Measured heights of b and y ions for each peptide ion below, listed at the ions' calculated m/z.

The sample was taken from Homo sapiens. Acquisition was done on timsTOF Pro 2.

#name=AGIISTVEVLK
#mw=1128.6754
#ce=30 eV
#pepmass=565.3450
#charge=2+
	MZ=242.150 abundance=74 id=b3+
	MZ=260.197 abundance=90 id=y2+
	MZ=355.234 abundance=73 id=b4+
	MZ=488.308 abundance=48 id=y4+
	MZ=587.376 abundance=12 id=y5+
	MZ=642.382 abundance=44 id=b7+
	MZ=688.424 abundance=57 id=y6+
	MZ=775.456 abundance=100 id=y7+
	MZ=888.540 abundance=45 id=y8+
	MZ=983.577 abundance=46 id=b10+
	MZ=1058.646 abundance=50 id=y10+

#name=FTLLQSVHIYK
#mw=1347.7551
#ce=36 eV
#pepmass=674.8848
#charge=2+
	MZ=362.207 abundance=61 id=b3+
	MZ=423.260 abundance=100 id=y3+
	MZ=560.319 abundance=94 id=y4+
	MZ=746.420 abundance=81 id=y6+
	MZ=874.478 abundance=41 id=y7+
	MZ=926.509 abundance=19 id=b8+
	MZ=987.562 abundance=87 id=y8+
	MZ=1039.594 abundance=51 id=b9+
	MZ=1100.646 abundance=53 id=y9+
	MZ=1201.694 abundance=70 id=y10+
	MZ=1202.657 abundance=45 id=b10+

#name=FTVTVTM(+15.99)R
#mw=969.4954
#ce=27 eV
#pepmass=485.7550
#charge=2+
	MZ=249.123 abundance=72 id=b2+
	MZ=423.202 abundance=44 id=y3+
	MZ=449.239 abundance=55 id=b4+
	MZ=522.270 abundance=16 id=y4+
	MZ=623.318 abundance=72 id=y5+
	MZ=722.387 abundance=100 id=y6+
	MZ=823.434 abundance=46 id=y7+

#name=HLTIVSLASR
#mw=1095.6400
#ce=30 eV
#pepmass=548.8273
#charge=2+
	MZ=251.150 abundance=44 id=b2+
	MZ=352.198 abundance=49 id=b3+
	MZ=533.304 abundance=100 id=y5+
	MZ=632.373 abundance=28 id=y6+
	MZ=745.457 abundance=45 id=y7+
	MZ=846.504 abundance=94 id=y8+
	MZ=959.588 abundance=43 id=y9+

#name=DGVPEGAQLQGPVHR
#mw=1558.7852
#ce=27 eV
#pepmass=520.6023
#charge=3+
	MZ=312.178 abundance=47 id=y2+
	MZ=411.246 abundance=24 id=y3+
	MZ=467.764 abundance=58 id=y8++
	MZ=565.320 abundance=69 id=y5+
	MZ=596.315 abundance=41 id=y11++
	MZ=644.841 abundance=100 id=y12++
	MZ=693.379 abundance=32 id=y6+
	MZ=694.376 abundance=20 id=y13++
	MZ=806.463 abundance=49 id=y7+
	MZ=934.522 abundance=40 id=y8+
	MZ=1062.580 abundance=11 id=y10+

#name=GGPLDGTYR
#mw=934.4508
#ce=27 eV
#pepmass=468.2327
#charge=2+
	MZ=325.187 abundance=44 id=b4+
	MZ=440.214 abundance=29 id=b5+
	MZ=496.251 abundance=71 id=y4+
	MZ=611.278 abundance=100 id=y5+
	MZ=724.362 abundance=38 id=y6+
	MZ=821.415 abundance=11 id=y7+

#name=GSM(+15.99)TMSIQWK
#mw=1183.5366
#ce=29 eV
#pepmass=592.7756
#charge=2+
	MZ=333.192 abundance=15 id=y2+
	MZ=393.144 abundance=58 id=b4+
	MZ=461.251 abundance=44 id=y3+
	MZ=524.184 abundance=4 id=b5+
	MZ=661.367 abundance=100 id=y5+
	MZ=724.300 abundance=49 id=b7+
	MZ=792.407 abundance=25 id=y6+
	MZ=852.359 abundance=22 id=b8+
	MZ=893.455 abundance=40 id=y7+
	MZ=1038.438 abundance=57 id=b9+
	MZ=1040.490 abundance=31 id=y8+